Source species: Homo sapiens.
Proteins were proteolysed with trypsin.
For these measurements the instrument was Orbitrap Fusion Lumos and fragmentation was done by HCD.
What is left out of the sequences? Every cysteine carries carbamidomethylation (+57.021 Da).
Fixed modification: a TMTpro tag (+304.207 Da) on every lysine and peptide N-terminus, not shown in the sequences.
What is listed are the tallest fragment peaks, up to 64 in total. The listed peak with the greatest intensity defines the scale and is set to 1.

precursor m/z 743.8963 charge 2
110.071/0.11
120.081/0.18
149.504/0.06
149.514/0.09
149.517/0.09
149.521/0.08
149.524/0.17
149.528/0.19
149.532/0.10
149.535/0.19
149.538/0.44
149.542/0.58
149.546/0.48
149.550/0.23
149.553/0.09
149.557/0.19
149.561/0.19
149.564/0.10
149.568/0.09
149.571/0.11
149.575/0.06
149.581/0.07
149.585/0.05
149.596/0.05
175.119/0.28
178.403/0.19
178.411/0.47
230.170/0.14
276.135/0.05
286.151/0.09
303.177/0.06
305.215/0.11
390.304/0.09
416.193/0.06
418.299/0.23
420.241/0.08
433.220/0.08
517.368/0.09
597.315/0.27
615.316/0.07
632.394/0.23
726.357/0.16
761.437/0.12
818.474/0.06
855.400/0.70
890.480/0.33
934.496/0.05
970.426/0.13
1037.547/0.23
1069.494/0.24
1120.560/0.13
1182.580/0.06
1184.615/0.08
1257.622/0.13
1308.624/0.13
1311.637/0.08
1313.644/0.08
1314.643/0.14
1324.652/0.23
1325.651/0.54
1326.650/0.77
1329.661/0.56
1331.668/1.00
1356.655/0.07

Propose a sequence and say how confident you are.
  LVDEEFFQR	99%

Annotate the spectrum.
y6 = 855.40 | b5 = 890.48 | y1 = 175.12 | y4 = 597.32 | y8 = 1069.49 | b1 = 418.30 | b6 = 1037.55 | b3 = 632.39 | imm(F) = 120.08 | y5 = 726.36 | y7 = 970.43 | b4 = 761.44 | intact tag = 305.22 | b2 = 517.37 | a1 = 390.30 | y2-NH3 = 286.15 | b7 = 1184.62 | y3-NH3 = 433.22 | y2 = 303.18

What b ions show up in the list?
b1, b2, b3, b4, b5, b6 and b7.

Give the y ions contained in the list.
y1, y2, y4, y5, y6, y7 and y8.